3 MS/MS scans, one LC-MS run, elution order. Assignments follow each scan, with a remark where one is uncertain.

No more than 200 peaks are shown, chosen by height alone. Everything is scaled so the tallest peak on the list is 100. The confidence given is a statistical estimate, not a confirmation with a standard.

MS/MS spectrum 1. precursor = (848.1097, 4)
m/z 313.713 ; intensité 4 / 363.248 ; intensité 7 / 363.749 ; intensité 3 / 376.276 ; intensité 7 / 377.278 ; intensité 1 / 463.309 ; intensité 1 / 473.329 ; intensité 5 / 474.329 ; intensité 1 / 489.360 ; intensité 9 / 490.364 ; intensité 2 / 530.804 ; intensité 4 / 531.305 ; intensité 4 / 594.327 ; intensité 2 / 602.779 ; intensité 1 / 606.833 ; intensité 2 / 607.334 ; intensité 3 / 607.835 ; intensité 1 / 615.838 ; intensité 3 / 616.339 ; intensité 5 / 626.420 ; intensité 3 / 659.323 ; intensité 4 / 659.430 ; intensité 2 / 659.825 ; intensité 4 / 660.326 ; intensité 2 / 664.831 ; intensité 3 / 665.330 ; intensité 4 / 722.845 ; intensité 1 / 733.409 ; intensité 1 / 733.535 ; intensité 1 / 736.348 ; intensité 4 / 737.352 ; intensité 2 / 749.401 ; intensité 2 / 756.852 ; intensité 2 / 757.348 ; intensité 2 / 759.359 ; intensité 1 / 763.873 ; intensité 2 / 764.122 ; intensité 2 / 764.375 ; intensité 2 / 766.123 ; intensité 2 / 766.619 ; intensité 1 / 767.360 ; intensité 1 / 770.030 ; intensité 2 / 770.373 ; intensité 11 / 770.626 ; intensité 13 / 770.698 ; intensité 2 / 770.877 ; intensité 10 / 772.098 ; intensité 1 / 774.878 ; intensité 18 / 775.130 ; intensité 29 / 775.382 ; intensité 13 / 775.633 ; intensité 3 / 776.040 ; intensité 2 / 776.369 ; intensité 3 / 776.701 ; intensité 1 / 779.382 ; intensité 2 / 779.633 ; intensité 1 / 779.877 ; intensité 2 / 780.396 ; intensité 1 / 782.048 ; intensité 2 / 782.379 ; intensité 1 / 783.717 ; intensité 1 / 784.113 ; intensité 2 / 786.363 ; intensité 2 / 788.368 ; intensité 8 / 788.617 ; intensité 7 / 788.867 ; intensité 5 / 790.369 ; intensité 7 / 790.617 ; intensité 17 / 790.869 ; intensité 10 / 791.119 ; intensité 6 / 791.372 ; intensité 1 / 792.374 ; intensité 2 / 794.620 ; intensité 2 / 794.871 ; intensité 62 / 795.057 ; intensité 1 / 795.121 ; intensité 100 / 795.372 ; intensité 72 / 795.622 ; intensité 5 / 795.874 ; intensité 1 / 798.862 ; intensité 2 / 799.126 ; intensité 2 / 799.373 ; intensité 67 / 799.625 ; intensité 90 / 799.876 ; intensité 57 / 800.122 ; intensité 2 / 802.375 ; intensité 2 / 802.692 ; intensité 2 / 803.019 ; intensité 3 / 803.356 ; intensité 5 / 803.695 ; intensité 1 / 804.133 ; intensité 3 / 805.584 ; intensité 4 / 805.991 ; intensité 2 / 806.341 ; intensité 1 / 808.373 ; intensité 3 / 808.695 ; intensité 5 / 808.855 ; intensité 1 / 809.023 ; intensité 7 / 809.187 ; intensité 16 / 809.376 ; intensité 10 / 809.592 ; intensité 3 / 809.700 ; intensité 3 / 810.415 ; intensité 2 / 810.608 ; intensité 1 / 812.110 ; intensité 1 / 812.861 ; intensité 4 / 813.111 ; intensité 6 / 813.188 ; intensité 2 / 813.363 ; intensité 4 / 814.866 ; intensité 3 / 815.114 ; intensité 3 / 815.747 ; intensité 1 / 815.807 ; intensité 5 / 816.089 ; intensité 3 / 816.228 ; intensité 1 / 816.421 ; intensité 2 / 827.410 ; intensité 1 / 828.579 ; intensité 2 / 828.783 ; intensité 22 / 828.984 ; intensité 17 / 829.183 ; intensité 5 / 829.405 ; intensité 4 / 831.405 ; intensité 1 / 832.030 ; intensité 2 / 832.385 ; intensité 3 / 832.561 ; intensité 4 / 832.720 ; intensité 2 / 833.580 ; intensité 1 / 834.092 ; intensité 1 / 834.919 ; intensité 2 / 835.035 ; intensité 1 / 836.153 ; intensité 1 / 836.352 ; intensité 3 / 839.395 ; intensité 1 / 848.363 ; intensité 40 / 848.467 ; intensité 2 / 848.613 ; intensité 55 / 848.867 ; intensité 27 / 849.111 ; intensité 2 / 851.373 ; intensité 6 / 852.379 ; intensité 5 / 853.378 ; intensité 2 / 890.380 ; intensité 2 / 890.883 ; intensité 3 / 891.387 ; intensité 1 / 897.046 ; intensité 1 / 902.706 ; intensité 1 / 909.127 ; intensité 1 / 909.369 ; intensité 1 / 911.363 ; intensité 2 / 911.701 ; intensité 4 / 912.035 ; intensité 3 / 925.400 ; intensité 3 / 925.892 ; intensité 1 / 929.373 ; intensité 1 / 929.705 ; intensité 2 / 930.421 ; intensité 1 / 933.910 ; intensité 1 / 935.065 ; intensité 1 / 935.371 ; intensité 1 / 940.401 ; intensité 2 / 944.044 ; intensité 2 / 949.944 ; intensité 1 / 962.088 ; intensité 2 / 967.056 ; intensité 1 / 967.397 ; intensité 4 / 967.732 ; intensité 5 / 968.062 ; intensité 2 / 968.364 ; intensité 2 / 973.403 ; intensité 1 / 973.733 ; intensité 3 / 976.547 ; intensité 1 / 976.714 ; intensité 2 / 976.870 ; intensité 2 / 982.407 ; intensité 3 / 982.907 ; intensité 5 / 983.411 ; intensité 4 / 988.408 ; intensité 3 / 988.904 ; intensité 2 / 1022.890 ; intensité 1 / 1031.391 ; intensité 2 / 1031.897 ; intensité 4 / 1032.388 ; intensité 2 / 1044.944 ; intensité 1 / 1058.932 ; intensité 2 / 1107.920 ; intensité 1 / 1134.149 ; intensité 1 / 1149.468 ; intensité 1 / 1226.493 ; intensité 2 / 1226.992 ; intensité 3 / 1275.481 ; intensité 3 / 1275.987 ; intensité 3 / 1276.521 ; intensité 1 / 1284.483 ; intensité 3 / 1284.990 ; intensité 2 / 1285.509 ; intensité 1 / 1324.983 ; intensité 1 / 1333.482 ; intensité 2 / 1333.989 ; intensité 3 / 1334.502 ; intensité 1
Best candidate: [+229.1629]-NYNDDQRS[+79.9663]LSNYS[+79.9663]DTS[+79.9663]YGDVHLK[+229.1629] (confidence 0.40); or [+229.1629]-NYNDDQRS[+79.9663]LSNYS[+79.9663]DT[+79.9663]SYGDVHLK[+229.1629] (confidence 0.30); or [+229.1629]-NYNDDQRSLS[+79.9663]NYS[+79.9663]DTS[+79.9663]YGDVHLK[+229.1629] (confidence 0.05); or none of these (confidence 0.25)
The site of the modification is ambiguous.
Matched peaks, taking the likeliest candidate: y3^2+ (313.713), y4^2+ (363.248), y4^2+ iso1 (363.749), y1 (376.276), y1 iso1 (377.278), y2 (489.360), y2 iso1 (490.364), y7^2+ (530.804), y7^2+ iso1 (531.305), b8-H3PO4^2+ (602.779), y9-H3PO4^2+ (615.838), y9-H3PO4^2+ iso1 (616.339), y3 (626.420), b9-H3PO4^2+ (659.323), b9-H3PO4^2+ iso1 (659.825), b9-H3PO4^2+ iso2 (660.326), y9^2+ (664.831), y9^2+ iso1 (665.330), b4 (736.348), b4 iso1 (737.352), y11-H3PO4^2+ (756.852), y11-H3PO4^2+ iso1 (757.348), b11^2+ (808.855), b5 (851.373), b5 iso1 (852.379), b5 iso2 (853.378), b12^2+ (890.380), b12^2+ iso1 (890.883), b12^2+ iso2 (891.387), b14-H3PO4^2+ (982.407), b14-H3PO4^2+ iso1 (982.907), b14-H3PO4^2+ iso2 (983.411), b14-NH3^2+ (1022.890), b14^2+ (1031.391), b14^2+ iso1 (1031.897), b8-NH3 (1285.509)

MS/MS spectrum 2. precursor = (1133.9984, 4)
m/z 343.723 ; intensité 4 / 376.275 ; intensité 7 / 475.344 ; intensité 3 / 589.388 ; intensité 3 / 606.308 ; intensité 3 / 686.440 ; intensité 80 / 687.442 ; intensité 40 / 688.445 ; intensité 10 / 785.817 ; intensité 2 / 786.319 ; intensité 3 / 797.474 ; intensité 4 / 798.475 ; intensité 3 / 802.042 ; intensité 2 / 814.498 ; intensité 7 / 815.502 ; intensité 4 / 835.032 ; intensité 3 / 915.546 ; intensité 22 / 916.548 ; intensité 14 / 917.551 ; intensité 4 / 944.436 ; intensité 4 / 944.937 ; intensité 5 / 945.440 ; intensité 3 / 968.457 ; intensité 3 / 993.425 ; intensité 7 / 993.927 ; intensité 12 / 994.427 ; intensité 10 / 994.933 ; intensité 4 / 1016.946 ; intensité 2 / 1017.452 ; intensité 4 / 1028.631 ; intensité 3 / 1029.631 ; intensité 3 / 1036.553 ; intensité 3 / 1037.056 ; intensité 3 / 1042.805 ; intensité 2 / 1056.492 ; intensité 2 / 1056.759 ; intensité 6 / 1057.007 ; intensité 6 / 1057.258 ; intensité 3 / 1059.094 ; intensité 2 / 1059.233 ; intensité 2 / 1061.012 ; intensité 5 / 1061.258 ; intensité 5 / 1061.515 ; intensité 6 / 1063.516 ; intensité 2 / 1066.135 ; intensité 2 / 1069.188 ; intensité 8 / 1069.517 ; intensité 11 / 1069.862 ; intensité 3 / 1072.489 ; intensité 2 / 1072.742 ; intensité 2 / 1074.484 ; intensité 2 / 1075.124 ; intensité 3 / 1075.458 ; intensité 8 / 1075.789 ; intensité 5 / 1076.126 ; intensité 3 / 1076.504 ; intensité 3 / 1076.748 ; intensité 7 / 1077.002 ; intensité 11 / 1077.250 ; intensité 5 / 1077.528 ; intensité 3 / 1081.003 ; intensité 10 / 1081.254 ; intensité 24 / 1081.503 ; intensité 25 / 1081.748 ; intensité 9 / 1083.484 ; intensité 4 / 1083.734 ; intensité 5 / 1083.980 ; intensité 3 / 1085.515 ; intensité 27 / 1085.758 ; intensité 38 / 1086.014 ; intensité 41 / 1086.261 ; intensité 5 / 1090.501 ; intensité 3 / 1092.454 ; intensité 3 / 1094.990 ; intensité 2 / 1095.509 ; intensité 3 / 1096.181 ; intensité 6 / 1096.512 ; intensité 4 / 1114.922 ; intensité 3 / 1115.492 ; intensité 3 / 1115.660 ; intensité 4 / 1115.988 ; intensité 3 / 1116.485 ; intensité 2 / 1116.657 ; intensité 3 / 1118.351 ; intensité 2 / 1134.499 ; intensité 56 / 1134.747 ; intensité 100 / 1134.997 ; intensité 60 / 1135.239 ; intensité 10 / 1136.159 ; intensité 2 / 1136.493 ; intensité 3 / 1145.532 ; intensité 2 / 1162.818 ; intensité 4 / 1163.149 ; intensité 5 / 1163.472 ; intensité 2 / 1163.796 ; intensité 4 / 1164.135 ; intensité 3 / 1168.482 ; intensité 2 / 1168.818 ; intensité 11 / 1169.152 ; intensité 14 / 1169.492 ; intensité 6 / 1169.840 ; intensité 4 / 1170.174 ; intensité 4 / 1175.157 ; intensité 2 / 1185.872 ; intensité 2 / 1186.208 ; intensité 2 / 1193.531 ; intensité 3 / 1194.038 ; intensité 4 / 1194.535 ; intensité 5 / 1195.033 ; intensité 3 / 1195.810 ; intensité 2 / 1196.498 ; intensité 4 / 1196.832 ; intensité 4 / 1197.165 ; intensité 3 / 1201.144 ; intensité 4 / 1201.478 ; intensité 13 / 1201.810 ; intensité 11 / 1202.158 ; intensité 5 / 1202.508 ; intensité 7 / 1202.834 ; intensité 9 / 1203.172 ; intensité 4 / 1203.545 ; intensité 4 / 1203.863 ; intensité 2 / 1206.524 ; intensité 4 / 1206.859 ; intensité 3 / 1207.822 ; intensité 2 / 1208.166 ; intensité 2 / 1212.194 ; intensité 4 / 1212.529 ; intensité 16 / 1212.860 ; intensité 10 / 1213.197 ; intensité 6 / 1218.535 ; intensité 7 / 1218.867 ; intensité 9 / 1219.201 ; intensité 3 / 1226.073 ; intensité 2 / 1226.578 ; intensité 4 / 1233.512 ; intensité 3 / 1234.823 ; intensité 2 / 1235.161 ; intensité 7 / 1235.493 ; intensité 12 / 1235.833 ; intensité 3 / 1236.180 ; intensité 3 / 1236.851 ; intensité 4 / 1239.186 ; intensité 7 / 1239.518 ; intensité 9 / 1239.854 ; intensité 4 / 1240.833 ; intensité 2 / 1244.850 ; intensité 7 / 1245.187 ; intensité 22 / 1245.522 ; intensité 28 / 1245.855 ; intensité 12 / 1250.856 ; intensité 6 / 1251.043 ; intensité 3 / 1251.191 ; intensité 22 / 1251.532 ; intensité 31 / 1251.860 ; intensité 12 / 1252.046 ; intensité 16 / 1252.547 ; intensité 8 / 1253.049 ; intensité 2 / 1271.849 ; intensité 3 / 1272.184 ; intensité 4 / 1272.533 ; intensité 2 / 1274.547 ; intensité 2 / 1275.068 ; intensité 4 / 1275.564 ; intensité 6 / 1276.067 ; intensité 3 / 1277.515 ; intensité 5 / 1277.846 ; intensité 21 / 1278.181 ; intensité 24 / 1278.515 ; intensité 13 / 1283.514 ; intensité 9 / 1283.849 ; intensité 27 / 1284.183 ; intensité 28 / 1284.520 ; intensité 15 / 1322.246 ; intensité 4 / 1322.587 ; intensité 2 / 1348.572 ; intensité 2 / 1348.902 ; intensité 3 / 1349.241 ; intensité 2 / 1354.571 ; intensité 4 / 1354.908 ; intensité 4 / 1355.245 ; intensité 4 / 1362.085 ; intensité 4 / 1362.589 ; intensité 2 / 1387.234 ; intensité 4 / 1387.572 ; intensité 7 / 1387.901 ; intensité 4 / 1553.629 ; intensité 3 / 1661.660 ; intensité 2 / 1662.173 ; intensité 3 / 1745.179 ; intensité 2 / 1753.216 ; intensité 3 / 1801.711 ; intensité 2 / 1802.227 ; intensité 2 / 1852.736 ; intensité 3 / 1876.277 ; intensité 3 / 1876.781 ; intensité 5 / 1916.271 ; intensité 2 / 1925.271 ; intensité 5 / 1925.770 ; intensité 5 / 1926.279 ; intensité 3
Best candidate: [+229.1629]-NFDET[+79.9663]SETHAESATRPFGVDGYS[+79.9663]SES[+79.9663]FSITQPNVK[+229.1629] (confidence 0.35); or [+229.1629]-NFDET[+79.9663]SETHAESATRPFGVDGYSS[+79.9663]ES[+79.9663]FSITQPNVK[+229.1629] (confidence 0.35); or none of these (confidence 0.30)
The site of the modification is ambiguous.
Matched peaks, taking the likeliest candidate: y4^2+ (343.723), y1 (376.275), y2 (475.344), y3 (589.388), b3 (606.308), y4 (686.440), y4 iso1 (687.442), y4 iso2 (688.445), b11^2+ (785.817), b11^2+ iso1 (786.319), y5-NH3 (797.474), y5-NH3 iso1 (798.475), y5 (814.498), y5 iso1 (815.502), y6 (915.546), y6 iso1 (916.548), y6 iso2 (917.551), b15-H3PO4^2+ (944.436), b15-H3PO4^2+ iso1 (944.937), b15-H3PO4^2+ iso2 (945.440), b15^2+ (993.425), b15^2+ iso1 (993.927), b15^2+ iso2 (994.427), b15^2+ iso3 (994.933), y15^2+ (1016.946), y15^2+ iso1 (1017.452), y7 (1028.631), y7 iso1 (1029.631), b17^2+ (1115.492), y8 (1115.660), b17^2+ iso1 (1115.988), b17^2+ iso2 (1116.485), y8 iso1 (1116.657), b19^2+ (1193.531), b19^2+ iso1 (1194.038), b19^2+ iso2 (1194.535), b19^2+ iso3 (1195.033), b20^2+ (1251.043)

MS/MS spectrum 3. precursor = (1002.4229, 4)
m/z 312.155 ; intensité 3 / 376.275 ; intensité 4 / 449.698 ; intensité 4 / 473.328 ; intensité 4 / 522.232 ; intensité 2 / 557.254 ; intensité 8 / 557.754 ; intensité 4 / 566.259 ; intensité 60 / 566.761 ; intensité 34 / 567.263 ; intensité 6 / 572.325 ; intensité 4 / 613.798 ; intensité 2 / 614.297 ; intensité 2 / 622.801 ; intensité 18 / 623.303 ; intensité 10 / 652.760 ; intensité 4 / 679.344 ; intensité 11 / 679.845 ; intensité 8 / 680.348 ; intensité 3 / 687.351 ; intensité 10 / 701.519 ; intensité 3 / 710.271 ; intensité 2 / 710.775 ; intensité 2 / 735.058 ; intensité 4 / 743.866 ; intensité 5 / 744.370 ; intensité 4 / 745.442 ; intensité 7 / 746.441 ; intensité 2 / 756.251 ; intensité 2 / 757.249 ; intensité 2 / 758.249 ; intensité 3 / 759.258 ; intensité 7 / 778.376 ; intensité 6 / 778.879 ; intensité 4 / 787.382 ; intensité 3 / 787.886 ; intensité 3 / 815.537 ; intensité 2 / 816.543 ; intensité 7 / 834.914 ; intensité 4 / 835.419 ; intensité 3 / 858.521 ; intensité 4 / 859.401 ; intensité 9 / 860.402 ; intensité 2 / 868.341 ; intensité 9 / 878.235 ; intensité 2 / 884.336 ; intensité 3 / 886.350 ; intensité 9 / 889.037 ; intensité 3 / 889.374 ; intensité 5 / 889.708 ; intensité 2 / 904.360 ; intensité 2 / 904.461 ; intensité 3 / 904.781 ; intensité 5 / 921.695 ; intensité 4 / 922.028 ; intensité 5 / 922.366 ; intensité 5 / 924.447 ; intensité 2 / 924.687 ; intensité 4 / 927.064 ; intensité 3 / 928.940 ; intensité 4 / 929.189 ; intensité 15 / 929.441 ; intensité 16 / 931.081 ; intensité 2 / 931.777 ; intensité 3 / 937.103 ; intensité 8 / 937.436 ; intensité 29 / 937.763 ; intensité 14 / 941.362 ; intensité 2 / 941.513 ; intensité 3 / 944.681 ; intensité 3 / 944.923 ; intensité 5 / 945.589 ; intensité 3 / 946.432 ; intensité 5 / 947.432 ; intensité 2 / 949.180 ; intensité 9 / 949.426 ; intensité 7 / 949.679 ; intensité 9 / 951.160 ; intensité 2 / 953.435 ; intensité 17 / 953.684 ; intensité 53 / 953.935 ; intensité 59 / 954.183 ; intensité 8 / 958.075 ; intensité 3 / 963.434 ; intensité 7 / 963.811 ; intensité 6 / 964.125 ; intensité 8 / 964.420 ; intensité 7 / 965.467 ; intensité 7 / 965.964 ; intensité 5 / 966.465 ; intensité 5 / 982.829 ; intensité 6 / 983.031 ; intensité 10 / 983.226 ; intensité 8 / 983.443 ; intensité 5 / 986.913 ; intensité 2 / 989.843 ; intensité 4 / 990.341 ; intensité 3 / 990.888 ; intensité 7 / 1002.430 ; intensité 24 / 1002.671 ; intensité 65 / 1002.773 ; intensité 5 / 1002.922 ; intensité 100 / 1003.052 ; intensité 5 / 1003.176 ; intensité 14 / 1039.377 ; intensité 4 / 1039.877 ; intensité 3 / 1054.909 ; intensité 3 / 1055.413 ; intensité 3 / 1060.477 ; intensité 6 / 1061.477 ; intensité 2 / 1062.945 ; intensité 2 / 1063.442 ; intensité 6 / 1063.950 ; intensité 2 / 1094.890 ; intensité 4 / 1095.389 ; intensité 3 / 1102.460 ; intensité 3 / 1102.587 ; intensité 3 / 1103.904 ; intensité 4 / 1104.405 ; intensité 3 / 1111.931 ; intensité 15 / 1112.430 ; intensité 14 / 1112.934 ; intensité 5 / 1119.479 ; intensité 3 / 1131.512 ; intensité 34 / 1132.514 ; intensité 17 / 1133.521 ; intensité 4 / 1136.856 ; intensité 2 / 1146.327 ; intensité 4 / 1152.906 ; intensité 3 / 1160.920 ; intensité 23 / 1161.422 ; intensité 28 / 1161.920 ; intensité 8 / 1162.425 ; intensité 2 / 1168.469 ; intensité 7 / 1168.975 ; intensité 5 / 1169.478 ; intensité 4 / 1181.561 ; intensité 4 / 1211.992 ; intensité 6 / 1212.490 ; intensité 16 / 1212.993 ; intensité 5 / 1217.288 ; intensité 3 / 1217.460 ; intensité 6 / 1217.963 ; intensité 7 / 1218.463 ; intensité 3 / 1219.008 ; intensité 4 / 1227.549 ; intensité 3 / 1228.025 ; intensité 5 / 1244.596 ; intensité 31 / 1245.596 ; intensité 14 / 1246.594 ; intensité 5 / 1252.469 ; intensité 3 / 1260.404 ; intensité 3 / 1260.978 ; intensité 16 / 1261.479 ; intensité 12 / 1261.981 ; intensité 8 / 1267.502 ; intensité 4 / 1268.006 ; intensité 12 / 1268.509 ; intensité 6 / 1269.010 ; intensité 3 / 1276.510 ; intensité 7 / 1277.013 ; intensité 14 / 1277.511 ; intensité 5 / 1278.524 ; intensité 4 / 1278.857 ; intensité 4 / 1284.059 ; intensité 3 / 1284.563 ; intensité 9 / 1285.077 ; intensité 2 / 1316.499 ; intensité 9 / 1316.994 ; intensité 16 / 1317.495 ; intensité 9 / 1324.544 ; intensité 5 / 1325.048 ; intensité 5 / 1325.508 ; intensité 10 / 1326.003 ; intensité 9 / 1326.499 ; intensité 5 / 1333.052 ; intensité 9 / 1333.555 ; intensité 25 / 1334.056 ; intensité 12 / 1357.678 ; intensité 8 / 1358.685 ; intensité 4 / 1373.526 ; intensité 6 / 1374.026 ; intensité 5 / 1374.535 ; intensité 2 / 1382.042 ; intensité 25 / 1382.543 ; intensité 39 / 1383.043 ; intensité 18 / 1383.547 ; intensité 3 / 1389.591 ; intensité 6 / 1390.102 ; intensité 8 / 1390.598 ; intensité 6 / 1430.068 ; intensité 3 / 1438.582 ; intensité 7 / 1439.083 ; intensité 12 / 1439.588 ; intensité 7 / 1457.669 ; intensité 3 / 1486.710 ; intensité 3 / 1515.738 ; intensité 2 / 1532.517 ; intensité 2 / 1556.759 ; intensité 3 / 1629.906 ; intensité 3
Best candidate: [+229.1629]-DNLDGDSNAIIESINEVM[+15.9949]NAEDAS[+79.9663]S[+79.9663]VS[+79.9663]ERRDR (confidence 0.90)
Matched intensity: 41%
Protein: U4/U6.U5 small nuclear ribonucleoprotein, putative (PF3D7_0818000, C0H4V5)
Matched peaks: y6^2+ (449.698), b3 (572.325), y10-H3PO4^2+ (652.760), b4 (687.351), y11-H3PO4^2+ (710.271), y11-H3PO4^2+ iso1 (710.775), y11^2+ (759.258), b6 (859.401), b6 iso1 (860.402), y22^3+ (921.695), y22^3+ iso1 (922.028), y22^3+ iso2 (922.366), b7 (946.432), b7 iso1 (947.432), y15^2+ (989.843), y15^2+ iso1 (990.341), y16^2+ (1039.377), y16^2+ iso1 (1039.877), y17-H3PO4^2+ (1054.909), y17-H3PO4^2+ iso1 (1055.413), b8 (1060.477), b8 iso1 (1061.477), y17-H2O^2+ (1094.890), y17-H2O^2+ iso1 (1095.389), y17^2+ (1103.904), y17^2+ iso1 (1104.405), y18-H3PO4^2+ (1111.931), y18-H3PO4^2+ iso1 (1112.430), y18-H3PO4^2+ iso2 (1112.934), b9 (1131.512), b9 iso1 (1132.514), b9 iso2 (1133.521), y18^2+ (1160.920), y18^2+ iso1 (1161.422), y18^2+ iso2 (1161.920), y18^2+ iso3 (1162.425), y19-H3PO4^2+ (1168.469), y19-H3PO4^2+ iso1 (1168.975), y19-H3PO4^2+ iso2 (1169.478), y20-H3PO4^2+ (1211.992), y20-H3PO4^2+ iso1 (1212.490), y20-H3PO4^2+ iso2 (1212.993), y19^2+ (1217.460), y19^2+ iso1 (1217.963), y19^2+ iso2 (1218.463), b10 (1244.596), b10 iso1 (1245.596), b10 iso2 (1246.594), y20-NH3^2+ (1252.469), y20^2+ (1260.978), y20^2+ iso1 (1261.479), y20^2+ iso2 (1261.981), y21-H3PO4^2+ (1276.510), y21-H3PO4^2+ iso1 (1277.013), y21-H3PO4^2+ iso2 (1277.511), y21-H2O^2+ (1316.499), y21-NH3^2+ (1316.994), y21-NH3^2+ iso1 (1317.495), y21^2+ (1325.508), y21^2+ iso1 (1326.003), y21^2+ iso2 (1326.499), y22-H3PO4^2+ (1333.052), y22-H3PO4^2+ iso1 (1333.555), y22-H3PO4^2+ iso2 (1334.056), b11 (1357.678), b11 iso1 (1358.685), y22-NH3^2+ (1373.526), y22-NH3^2+ iso1 (1374.026), y22-NH3^2+ iso2 (1374.535), y22^2+ (1382.042), y22^2+ iso1 (1382.543), y22^2+ iso2 (1383.043), y22^2+ iso3 (1383.547), y23-H3PO4^2+ (1389.591), y23-H3PO4^2+ iso1 (1390.102), y23-H3PO4^2+ iso2 (1390.598), y23-NH3^2+ (1430.068), y23^2+ (1438.582), y23^2+ iso1 (1439.083), y23^2+ iso2 (1439.588)

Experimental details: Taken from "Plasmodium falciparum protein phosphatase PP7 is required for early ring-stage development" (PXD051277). The specimen is from Plasmodium falciparum 3D7. Experimental condition: strain: 3D7 DiCre PP7-HA:loxP; material: schizonts (saponin-lysed parasite pellet); medium: RPMI 1640 with Albumax II in human erythrocytes; extract: SMOAC phosphopeptide enrichment, basic reversed-phase fractionation; tmt channels: vehicle (DMSO) vs rapamycin-induced PP7 disruption, 5 each; fraction: fraction 4. Proteolysis: trypsin. MS2 spectra: CID, acquired on Orbitrap Eclipse.